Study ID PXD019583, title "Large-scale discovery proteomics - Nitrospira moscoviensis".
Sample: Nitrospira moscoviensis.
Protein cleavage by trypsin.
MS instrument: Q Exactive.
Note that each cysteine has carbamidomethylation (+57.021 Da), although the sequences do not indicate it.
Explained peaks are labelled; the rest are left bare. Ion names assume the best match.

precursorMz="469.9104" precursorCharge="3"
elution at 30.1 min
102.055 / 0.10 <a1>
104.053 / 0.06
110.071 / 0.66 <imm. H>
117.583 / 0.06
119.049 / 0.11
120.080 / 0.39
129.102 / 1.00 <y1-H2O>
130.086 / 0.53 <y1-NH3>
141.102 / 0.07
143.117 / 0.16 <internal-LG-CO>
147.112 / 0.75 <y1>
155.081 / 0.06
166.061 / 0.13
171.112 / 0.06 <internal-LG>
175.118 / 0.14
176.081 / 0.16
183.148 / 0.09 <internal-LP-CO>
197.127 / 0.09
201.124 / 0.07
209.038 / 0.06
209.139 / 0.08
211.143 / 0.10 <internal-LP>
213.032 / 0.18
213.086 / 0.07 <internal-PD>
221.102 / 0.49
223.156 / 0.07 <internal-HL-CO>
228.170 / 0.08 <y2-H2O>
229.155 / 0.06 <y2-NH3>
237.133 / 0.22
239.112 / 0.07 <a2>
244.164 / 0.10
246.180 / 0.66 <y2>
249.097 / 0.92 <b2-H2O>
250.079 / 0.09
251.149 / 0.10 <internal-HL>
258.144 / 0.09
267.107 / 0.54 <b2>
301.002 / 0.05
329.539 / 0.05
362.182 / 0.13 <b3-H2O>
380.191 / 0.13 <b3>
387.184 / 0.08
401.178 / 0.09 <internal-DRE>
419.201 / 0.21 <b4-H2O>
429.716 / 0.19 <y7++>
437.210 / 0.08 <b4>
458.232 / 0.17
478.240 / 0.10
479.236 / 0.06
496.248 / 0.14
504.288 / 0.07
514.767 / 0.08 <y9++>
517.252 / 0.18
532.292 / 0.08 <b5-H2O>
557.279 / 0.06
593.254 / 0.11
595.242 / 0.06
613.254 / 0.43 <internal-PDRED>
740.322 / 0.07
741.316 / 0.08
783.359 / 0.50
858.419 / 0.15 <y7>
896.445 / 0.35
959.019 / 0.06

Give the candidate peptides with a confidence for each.
EHLGLPDREDVK (0.99)

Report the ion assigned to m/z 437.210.
The peak at m/z 437.210 comes from b4, that is, the first 4 residues (EHLG), charge 1+.